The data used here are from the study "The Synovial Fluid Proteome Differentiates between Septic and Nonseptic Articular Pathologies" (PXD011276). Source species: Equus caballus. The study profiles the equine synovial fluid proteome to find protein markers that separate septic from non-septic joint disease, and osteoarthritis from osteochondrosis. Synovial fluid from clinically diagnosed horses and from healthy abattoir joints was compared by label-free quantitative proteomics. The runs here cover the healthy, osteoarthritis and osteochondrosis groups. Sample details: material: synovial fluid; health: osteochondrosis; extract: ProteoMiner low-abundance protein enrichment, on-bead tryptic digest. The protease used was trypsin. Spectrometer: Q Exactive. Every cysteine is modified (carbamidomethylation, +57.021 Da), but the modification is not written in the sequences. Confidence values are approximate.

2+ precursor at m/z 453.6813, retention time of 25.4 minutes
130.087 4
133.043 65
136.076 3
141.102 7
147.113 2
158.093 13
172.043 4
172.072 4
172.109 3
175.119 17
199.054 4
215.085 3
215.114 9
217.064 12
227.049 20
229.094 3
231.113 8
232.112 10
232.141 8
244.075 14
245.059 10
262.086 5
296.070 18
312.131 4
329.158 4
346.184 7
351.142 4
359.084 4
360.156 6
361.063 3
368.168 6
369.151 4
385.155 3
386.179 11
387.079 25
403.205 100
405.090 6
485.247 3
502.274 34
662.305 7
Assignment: unassigned
Neutral mass: 905.348 Da